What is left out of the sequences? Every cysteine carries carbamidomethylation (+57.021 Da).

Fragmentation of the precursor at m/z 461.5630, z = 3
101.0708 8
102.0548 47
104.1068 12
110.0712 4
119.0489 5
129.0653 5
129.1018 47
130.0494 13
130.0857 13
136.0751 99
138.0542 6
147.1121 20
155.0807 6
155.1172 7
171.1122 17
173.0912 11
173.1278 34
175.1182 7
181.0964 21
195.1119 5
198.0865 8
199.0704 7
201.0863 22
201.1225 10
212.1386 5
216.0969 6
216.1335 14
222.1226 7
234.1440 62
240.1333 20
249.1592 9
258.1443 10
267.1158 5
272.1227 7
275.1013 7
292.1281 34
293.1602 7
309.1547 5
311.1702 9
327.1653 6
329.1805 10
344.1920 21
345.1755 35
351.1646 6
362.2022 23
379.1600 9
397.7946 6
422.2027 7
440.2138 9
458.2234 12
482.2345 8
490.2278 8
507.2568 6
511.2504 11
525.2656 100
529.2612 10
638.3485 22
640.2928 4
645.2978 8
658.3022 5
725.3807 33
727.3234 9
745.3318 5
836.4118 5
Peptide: (+42.01)-SKAEAESLYQSK (near certain, 98%)
Monoisotopic mass: 1381.6725 Da; Error: -3.9 ppm; Matched intensity: 80%; Bonds covered: 11 of 11; From protein: Keratin, type II cytoskeletal 1 (KRT1, P04264); Taxon: Homo sapiens
Ion assignments:
  101.0708 imm(Q)
  102.0548 a1
  129.1018 y1-H2O
  130.0494 b1
  130.0857 y1-NH3
  136.0751 imm(Y)
  147.1121 y1
  173.0912 y3-NH3 2+
  173.1278 int SL-CO
  198.0865 int QS-H2O
  201.0863 int AE
  201.1225 int SL
  216.0969 int QS
  216.1335 y2-H2O
  234.1440 y2
  240.1333 b2-H2O
  258.1443 b2
  272.1227 int AEA
  292.1281 int YQ
  311.1702 b3-H2O
  329.1805 b3
  344.1920 y3-H2O
  345.1755 y3-NH3
  362.2022 y3
  379.1600 int YQS
  440.2138 b4-H2O
  458.2234 b4
  507.2568 y4-H2O
  525.2656 y4
  529.2612 b5
  638.3485 y5
  640.2928 b6-H2O
  658.3022 b6
  725.3807 y6
  727.3234 b7-H2O
  745.3318 b7
  836.4118 y7-H2O

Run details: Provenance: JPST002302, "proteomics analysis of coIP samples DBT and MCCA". Source organism: Mus musculus. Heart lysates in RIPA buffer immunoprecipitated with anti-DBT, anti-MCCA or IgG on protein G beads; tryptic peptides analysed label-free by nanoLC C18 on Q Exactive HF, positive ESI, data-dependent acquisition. Sample details: treatment: anti-DBT antibody pull-down. Peptides were generated by digestion with trypsin. The fragmentation method was HCD.